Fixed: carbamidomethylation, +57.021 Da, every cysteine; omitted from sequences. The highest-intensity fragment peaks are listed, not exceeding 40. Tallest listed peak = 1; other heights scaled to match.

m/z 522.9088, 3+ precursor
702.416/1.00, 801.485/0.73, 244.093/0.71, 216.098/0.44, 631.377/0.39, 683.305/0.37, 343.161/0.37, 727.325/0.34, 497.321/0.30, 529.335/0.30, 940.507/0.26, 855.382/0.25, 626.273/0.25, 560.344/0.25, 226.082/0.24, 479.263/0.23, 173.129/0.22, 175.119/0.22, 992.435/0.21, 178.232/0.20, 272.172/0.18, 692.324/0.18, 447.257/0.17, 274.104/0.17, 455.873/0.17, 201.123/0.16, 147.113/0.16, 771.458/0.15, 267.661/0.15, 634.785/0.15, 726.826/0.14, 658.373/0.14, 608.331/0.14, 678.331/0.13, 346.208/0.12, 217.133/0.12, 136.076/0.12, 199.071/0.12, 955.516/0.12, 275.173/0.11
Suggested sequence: ISDS[Phospho]ESEELPKPR, moderate, 70%; alternatively ISDSES[Phospho]EELPKPR, very low, 10%; alternatively ISPFEHQTYCQR at M+1, very low, 5%; alternatively IS[Phospho]DSESEELPKPR, very low, 5%
Source protein: Protein IWS1 homolog (Iws1, Q8C1D8)
Protein positions: 182-194
Taxon: Mus musculus
Observed mass: 1565.705 Da
What each peak is (best match): {"727.325": "y12 2+", "497.321": "y4", "626.273": "y10 2+", "173.129": "a2", "175.119": "y1", "272.172": "y2", "201.123": "b2", "678.331": "y12-H3PO4 2+", "955.516": "y8"}
Likely co-fragmented peptide: NEVAALTAAGK (2+), giving y1 147.113, b2 244.093, y3 275.173, b3 343.161, y4 346.208, y5 447.257, y6 560.344, y7 631.377, y8 702.416, y9 801.485

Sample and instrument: Sample origin: Mus musculus. Protein digestion was performed with trypsin. The measurements used Orbitrap Fusion Lumos as the mass spectrometer and HCD for fragmentation.